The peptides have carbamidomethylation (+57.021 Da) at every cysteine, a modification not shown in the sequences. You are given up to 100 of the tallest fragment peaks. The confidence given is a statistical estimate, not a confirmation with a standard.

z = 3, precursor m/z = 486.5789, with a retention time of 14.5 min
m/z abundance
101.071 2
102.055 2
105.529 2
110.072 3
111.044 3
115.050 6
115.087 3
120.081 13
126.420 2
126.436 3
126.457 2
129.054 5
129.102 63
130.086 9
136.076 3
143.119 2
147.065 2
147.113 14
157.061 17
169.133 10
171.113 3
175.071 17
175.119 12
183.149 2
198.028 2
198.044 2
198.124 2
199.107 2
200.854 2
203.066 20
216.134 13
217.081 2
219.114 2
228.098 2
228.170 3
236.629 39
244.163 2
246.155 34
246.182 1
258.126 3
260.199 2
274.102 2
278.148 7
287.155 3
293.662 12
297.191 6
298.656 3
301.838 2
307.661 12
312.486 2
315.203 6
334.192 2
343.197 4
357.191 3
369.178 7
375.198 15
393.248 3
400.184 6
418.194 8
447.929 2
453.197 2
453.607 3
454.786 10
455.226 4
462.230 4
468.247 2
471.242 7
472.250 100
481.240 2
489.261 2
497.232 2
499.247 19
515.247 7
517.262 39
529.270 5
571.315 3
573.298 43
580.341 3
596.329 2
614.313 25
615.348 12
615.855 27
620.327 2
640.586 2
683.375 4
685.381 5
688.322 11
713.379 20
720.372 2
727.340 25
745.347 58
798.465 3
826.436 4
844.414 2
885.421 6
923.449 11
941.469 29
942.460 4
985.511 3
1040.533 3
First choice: SDSKVPVGDTPEAR
Probability: 99%
Calculated mass: 1456.7158 Da
Mass error: -0.6 ppm
Explained intensity: 66%
Backbone bonds with an ion: 11 of 13
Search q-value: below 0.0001
Protein: RNB domain-containing protein (SMACR_07544, A0A8S8ZWR5)
Location: 1289-1302
Species: Sordaria macrospora
Residues the ladder does not order: S1-D2, S3-K4
Labelled peaks:
- 175.119: y1
- 246.155: y2
- 375.198: y3
- 472.250: y4
- 236.629: y4++
- 573.298: y5
- 287.155: y5++
- 688.322: y6
- 745.347: y7
- 844.414: y8
- 941.469: y9
- 471.242: y9++
- 1040.533: y10
- 203.066: b2
- 418.194: b4
- 517.262: b5
- 614.313: b6
- 307.661: b6++
- 713.379: b7
- 357.191: b7++
- 885.421: b9
- 455.226: y4-NH3
- 278.148: y5-H2O++
- 727.340: y7-H2O
- 923.449: y9-H2O
- 462.230: y9-H2O++
- 400.184: b4-H2O
- 499.247: b5-H2O
- 298.656: b6-H2O++
- 175.071: a2
- 171.113: internal TP-CO
- 198.124: internal SK-H2O
- 199.107: internal TP
- 216.134: internal SK
- 217.081: internal DT
- 228.170: internal KV
- 274.102: internal GDT
- 297.191: internal SKV-H2O
- 315.203: internal SKV
- 369.178: internal PVGD
- 102.055: imm. E

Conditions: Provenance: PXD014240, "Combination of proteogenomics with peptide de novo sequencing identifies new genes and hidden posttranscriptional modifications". organism=Sordaria macrospora. The sample: strain: R19027 (wild type); genotype: wild type; genome: PRJNA391581; material: mycelium; time: 7 days; medium: BMM liquid medium; method: trypsin digestion, pH 8. The digest was prepared with trypsin.